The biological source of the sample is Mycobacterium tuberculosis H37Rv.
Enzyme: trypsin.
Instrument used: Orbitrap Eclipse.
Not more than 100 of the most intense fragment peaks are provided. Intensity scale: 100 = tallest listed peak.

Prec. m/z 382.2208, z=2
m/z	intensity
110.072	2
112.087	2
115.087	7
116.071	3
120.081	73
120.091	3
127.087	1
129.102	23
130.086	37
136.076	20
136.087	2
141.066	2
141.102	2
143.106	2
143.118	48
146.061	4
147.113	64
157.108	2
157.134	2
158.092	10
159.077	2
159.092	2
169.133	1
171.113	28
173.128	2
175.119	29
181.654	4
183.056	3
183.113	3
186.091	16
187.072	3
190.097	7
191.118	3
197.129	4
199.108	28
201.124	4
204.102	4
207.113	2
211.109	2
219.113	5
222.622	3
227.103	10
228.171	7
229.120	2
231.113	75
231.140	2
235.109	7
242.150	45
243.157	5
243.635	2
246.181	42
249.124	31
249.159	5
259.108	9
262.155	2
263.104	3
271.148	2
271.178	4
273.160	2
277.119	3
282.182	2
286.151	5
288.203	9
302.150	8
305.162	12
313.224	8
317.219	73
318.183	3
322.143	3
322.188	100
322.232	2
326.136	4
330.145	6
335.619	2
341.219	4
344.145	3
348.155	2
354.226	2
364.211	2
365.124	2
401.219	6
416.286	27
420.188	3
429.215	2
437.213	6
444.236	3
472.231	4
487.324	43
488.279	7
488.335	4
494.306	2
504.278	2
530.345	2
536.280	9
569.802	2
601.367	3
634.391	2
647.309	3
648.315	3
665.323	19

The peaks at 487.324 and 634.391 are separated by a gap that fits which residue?
The two peaks differ by 147.067; this matches phenylalanine (F), residue mass 147.068.

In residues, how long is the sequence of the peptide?
It has 7 residues.

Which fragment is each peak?
120.08,immonium F
129.10,y1-18
130.09,y1-17
147.11,y1
228.17,y2-18
242.15,int(AVA)
246.18,y2
249.12,a2
259.11,b2-18
277.12,b2
317.22,y3
318.18,int(FAV)
330.15,b3-18
341.22,int(AVAV)
348.16,b3
416.29,y4
429.22,b4-18
487.32,y5
634.39,y6

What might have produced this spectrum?
EFAVAVK (high)

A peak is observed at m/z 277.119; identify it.
m/z 277.119 is assigned as b2, that is, the first 2 residues (EF), charge 1+.

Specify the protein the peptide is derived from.
UPF0336 protein Rv0504c (Rv0504c, P9WFK3), residues 30 to 36.